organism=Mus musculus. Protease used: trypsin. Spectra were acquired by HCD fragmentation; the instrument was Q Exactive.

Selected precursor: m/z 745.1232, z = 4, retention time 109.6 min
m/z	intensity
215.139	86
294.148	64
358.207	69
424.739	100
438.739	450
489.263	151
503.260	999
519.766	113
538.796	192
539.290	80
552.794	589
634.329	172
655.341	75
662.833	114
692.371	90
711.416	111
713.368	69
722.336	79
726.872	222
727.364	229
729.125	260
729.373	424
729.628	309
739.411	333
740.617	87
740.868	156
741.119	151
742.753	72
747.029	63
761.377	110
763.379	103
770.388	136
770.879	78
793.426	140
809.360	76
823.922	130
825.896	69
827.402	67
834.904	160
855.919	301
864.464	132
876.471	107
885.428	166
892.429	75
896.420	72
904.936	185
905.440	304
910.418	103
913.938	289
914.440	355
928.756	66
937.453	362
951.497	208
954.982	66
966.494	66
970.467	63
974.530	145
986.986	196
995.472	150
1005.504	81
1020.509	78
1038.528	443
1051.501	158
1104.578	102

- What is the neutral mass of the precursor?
  2976.464 Da, calculated as (m/z − 1.00728) × 4.

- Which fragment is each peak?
  int. TL: 215.139
y2: 294.148
b8(2+): 438.739
b9(2+): 503.260
y9(2+): 519.766
b5: 539.290
b10(2+): 552.794
b11(2+): 634.329
y12(2+): 655.341
b12(2+): 662.833
y5: 692.371
a7: 711.416
b13(2+): 726.872
parent-CH4SO(4+): 729.125
parent-CH4SO(4+) 13C: 729.373
parent-CH4SO(4+) 13C2: 729.628
b7: 739.411
parent-H2O(4+): 740.617
parent-NH3(4+): 740.868
parent-NH3(4+) 13C: 741.119
y20(3+): 747.029
b14-H2O(2+): 761.377
y14(2+): 763.379
b14(2+): 770.388
y6: 793.426
y16-CH4SO(2+): 823.922
b15-H2O(2+): 825.896
y15(2+): 827.402
b15(2+): 834.904
y16(2+): 855.919
y7: 864.464
b8: 876.471
b16(2+): 885.428
b17-H2O(2+): 904.936
b17-H2O(2+) 13C: 905.440
b17(2+): 913.938
b17(2+) 13C: 914.440
y17(2+): 937.453
y8: 951.497
y18-CH4SO(2+): 954.982
b18(2+): 970.467
y9-CH4SO: 974.530
y18(2+): 986.986
b9: 1005.504
y9-H2O: 1020.509
y9: 1038.528
y19(2+): 1051.501
b10: 1104.578

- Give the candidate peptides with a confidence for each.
  [Gln->pyro-Glu]-QRTGLSIHEVYGQSETGISSATLREM[Oxidation]K 99%

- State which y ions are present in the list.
  y2, y5, y6, y7, y8, y9, y12, y14, y15, y16, y17, y18, y19 and y20.

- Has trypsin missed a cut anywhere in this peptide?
  Yes: after R2 and R24 (2 in all).